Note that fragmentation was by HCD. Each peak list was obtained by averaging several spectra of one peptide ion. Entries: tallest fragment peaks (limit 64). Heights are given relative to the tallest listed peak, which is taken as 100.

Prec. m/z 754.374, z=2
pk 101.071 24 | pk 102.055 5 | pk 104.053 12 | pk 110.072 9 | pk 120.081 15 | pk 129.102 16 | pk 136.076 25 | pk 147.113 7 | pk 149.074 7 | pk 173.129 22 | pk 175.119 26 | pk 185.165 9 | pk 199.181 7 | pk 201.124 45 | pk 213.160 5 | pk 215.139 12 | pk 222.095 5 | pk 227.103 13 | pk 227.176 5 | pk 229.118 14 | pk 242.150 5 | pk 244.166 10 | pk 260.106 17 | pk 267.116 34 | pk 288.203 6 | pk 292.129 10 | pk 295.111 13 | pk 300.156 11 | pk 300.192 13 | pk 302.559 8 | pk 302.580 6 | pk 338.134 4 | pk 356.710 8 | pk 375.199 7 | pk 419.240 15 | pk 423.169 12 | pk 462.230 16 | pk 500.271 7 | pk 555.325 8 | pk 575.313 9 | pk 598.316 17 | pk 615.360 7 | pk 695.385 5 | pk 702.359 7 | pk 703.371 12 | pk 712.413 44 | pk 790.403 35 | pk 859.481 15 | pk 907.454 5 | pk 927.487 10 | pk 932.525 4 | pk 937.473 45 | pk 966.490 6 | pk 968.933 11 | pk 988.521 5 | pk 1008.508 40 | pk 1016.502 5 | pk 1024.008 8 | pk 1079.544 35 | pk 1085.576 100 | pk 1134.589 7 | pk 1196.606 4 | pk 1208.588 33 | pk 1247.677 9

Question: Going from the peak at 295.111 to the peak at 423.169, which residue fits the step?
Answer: Subtraction gives 128.058, which matches the residue mass of glutamine (Q) (128.059).

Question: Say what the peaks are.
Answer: 175.12 -> y1; 419.24 -> y3; 615.36 -> y5; 712.41 -> y6; 356.71 -> y6^2; 859.48 -> y7; 988.52 -> y8; 1085.58 -> y9; 295.11 -> b2; 423.17 -> b3; 695.39 -> y6-NH3; 1196.61 -> y10-NH3; 267.12 -> a2; 101.07 -> immonium Q; 102.06 -> immonium E; 104.05 -> immonium M; 120.08 -> immonium F; 136.08 -> immonium Y

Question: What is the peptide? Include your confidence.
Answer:
1. MYQPEFPPVPFR, 0.99

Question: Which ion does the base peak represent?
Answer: m/z 1085.576 represents y9, namely the last 9 residues (PEFPPVPFR), charge 1+.

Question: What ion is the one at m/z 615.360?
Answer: That peak, m/z 615.360, is y5: the last 5 residues (PVPFR), charge 1+.

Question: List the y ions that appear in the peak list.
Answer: y1, y3, y5, y6, y7, y8 and y9.

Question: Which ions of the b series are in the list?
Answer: b2 and b3.